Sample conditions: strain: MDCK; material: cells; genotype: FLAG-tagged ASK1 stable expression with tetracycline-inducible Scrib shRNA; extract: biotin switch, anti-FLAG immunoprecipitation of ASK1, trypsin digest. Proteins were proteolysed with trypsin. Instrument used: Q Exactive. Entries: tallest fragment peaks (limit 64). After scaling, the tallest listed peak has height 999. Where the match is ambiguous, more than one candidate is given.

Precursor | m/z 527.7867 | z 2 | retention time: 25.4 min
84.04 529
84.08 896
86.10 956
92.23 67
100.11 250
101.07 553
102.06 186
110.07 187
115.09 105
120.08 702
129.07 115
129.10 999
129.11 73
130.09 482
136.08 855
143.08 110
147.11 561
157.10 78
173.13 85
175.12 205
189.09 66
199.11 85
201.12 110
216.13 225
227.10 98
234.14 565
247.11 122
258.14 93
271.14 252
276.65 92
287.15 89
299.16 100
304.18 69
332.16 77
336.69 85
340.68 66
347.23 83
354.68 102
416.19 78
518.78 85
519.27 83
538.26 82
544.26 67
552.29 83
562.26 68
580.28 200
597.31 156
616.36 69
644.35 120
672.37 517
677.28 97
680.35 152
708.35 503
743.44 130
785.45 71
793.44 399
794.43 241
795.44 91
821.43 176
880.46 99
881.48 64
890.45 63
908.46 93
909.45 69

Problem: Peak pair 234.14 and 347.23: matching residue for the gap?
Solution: The separation is 113.09, consistent with leucine or isoleucine (L/I) at residue mass 113.08.

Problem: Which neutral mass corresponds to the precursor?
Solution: (m/z − 1.00728) × 2 = 1053.559 Da.

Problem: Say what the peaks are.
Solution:
- y1+ +K, 147.11
- y2+ +S, 234.14
- y3+ +L, 347.23
- b2+ +FR, 304.18
- b4+ +EF, 580.28
- b5+ +Q, 708.35
- b5++, 354.68
- b6+ +L, 821.43
- b7+ +S, 908.46
- y1-H2O+, 129.10
- y1-NH3+, 130.09
- y2-H2O+, 216.13
- b2-NH3+, 287.15
- b3-NH3+, 416.19
- b7-H2O+, 890.45
- a5+, 680.35
- a6+, 793.44
- a7+, 880.46
- prec-H2O++, 518.78
- prec-NH3++, 519.27
- immonium E-H2O, 84.04
- immonium K-NH3, 84.08
- immonium L/I, 86.10
- immonium Q, 101.07
- immonium E, 102.06
- immonium F, 120.08

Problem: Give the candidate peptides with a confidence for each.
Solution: FREFQLSK
P(correct): 0.99

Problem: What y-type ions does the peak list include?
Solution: y1, y2 and y3.

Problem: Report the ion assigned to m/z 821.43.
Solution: The peak at m/z 821.43 is b6+: the first 6 residues (FREFQL), charge 1+.